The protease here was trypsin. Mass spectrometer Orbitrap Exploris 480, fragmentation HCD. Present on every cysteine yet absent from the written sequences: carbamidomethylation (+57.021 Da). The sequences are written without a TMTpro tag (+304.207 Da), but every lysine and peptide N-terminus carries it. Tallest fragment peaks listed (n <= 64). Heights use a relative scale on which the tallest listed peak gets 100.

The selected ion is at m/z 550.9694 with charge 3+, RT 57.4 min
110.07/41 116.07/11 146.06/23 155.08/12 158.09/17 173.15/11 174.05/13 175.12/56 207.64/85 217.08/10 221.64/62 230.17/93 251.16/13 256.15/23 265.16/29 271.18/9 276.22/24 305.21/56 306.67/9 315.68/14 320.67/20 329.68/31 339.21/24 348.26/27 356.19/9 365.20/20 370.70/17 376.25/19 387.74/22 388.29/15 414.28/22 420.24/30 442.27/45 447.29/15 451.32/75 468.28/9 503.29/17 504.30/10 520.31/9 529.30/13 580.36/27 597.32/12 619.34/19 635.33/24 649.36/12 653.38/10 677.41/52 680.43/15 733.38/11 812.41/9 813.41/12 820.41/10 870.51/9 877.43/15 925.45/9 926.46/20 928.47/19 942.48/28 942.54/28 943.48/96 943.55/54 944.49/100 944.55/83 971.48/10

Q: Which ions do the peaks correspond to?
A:
451.32,y1
580.36,y2
677.41,y3
339.21,y3(2+)
387.74,y4(2+)
376.25,b1
447.29,b2
619.34,b4
733.38,b6
820.41,b7
877.43,b8
348.26,a1
305.21,whole tag

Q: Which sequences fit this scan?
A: AAGDGGSGPPEK [very high, 99%]

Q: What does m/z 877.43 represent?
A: mz=877.43; ion=b8; description=the first 8 residues (AAGDGGSG), charge 1+

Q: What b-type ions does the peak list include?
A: b1, b2, b4, b6, b7 and b8.

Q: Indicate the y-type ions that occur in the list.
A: y1, y2, y3 and y4.

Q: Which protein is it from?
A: E3 ubiquitin-protein ligase BRE1B (RNF40, O75150), residues 9 to 20.